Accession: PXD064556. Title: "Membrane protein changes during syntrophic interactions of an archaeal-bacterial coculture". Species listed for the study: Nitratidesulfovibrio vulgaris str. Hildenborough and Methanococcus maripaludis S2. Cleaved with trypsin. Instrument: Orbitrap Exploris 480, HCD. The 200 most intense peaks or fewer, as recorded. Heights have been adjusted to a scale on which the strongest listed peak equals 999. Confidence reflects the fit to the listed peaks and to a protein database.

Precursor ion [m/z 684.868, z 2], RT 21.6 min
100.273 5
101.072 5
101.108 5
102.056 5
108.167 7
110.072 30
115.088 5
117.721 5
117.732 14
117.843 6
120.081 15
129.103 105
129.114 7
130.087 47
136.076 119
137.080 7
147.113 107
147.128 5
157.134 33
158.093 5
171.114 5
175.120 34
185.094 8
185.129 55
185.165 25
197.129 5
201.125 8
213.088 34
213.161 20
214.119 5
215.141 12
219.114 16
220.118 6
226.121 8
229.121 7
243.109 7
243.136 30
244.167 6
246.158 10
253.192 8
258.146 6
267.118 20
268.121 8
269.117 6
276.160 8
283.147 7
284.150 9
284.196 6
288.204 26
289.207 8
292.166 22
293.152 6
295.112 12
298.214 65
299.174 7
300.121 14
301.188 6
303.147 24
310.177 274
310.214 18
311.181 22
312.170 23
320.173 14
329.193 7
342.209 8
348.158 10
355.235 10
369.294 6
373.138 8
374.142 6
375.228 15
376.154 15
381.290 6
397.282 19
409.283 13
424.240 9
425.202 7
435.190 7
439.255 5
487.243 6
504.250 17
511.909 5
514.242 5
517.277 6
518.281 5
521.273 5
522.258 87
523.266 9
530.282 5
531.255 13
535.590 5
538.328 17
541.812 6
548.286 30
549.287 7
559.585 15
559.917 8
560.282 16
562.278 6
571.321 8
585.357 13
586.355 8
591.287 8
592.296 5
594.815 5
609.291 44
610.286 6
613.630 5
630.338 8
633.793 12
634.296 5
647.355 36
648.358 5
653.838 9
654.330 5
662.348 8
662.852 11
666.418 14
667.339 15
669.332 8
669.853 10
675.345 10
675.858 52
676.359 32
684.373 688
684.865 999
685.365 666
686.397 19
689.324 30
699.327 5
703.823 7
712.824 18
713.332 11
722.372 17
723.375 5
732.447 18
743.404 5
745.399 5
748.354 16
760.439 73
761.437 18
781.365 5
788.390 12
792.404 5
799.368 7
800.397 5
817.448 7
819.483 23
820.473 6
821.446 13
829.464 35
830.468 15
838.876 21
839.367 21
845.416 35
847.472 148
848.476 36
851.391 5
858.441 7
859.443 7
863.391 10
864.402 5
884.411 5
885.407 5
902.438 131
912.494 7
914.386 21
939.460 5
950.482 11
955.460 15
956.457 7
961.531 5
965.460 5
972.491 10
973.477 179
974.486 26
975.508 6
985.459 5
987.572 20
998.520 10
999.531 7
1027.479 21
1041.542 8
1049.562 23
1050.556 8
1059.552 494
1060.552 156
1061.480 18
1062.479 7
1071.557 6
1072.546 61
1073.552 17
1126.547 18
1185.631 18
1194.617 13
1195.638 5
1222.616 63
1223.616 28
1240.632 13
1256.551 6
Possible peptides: {"YRVEVLSPDYK": 0.99}
Modifications: none
Formula: C63H97N15O19
Monoisotopic mass: 1367.7085 Da
Share of listed intensity explained: 61%
Bond coverage: 9 of 10
From protein: Translation initiation factor 2 subunit alpha (aIF2 alpha, Q6LWK2)
Species: Methanococcus maripaludis
Precursor neutral mass: 1367.721 Da
Explained peaks: 684.865 is precursor++, 685.365 is precursor++ M+1, 1059.552 is b9, 310.177 is y2, 1060.552 is b9 M+1, 847.472 is b7, 136.076 is imm(Y), 147.113 is y1, 129.103 is y1-H2O, 522.258 is y4, 760.439 is b6, 1222.616 is b10, 675.858 is precursor-H2O++, 130.087 is y1-NH3, 609.291 is y5, 848.476 is b7 M+1, 647.355 is b5, 829.464 is b7-H2O, 213.088 is internal PD, 676.359 is precursor-H2O++ M+1, 548.286 is b4, 1223.616 is b10 M+1, 185.165 is internal VL-CO, 303.147 is b2-NH3, 1049.562 is y9, 292.166 is y2-H2O, 311.181 is y2 M+1, 213.161 is internal VL, 732.447 is a6, 761.437 is b6 M+1, 722.372 is y6, 504.250 is y4-H2O, 830.468 is b7-H2O M+1, 376.154 is internal PDY, 320.173 is b2, 300.121 is internal SPD, 821.446 is y7, 531.255 is b4-NH3, 1194.617 is a10, 950.482 is y8, 523.266 is y4 M+1, 424.240 is b7++, 201.125 is internal LS, 1041.542 is b9-H2O, 1050.556 is y9 M+1, 185.094 is internal SP, 129.114 is imm(R), 425.202 is y3, 137.080 is imm(Y) M+1, 229.121 is internal VE, 549.287 is b4 M+1, 293.152 is y2-NH3, 594.815 is y10-NH3++, 101.108 is imm(K), 521.273 is b9-H2O++, 102.056 is imm(E), 723.375 is y6 M+1, 648.358 is b5 M+1, 530.282 is b9++
Further peaks fit a co-eluting peptide: YMVNNNINDIR/2 at m/z 683.34, with 175.120 is y1, 288.204 is y2, 295.112 is b2, 517.277 is y4, 858.441 is y7, 972.491 is y8, 1071.557 is y9